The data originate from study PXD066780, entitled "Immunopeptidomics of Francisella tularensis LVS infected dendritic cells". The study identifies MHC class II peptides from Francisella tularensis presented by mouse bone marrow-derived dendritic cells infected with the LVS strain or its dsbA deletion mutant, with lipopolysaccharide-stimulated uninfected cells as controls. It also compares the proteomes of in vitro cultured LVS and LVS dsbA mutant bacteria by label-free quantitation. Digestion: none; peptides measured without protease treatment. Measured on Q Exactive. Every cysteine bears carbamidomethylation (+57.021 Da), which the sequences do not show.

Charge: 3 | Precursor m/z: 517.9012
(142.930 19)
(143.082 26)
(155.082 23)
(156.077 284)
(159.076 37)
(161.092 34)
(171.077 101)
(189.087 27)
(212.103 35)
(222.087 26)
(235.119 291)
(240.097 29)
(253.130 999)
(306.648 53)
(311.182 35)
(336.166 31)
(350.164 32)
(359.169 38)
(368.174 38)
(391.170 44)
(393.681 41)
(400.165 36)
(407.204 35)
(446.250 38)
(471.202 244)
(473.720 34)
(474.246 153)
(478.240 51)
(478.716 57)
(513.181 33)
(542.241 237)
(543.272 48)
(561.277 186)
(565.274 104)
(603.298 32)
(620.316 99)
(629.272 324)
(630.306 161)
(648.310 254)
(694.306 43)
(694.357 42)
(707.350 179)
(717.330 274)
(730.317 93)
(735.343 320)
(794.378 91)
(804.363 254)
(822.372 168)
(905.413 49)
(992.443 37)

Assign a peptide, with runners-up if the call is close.
RPGYSSSSTSAAM(ox)PH (0.99)

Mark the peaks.
internal AA (143.082), internal PG (155.082), y1 (156.077), internal SA (159.076), internal ST-CO (161.092), internal ST-H2O (171.077), internal ST (189.087), y2-H2O (235.119), y2 (253.130), b3 (311.182), y3-CH4SO (336.166), b7-H2O 2+ (359.169), b7 2+ (368.174), y3 (400.165), y4-CH4SO (407.204), a4 (446.250), y4 (471.202), b4 (474.246), y5-CH4SO (478.240), y5 (542.241), b5-H2O (543.272), b5 (561.277), y6-CH4SO (565.274), a6 (620.316), y6 (629.272), b6 (648.310), a7 (707.350), b7-H2O (717.330), y7 (730.317), b7 (735.343), a8 (794.378), b8-H2O (804.363), b8 (822.372), b9-H2O (905.413), b10-H2O (992.443)

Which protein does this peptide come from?
Palmitoyltransferase ZDHHC5 (Zdhhc5, Q8VDZ4, Mus musculus), residues 355 to 369.

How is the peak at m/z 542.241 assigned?
Peak at m/z 542.241, assigned y5: the last 5 residues (AAMPH), charge 1+.

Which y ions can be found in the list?
y1, y2, y3, y4, y5, y6 and y7.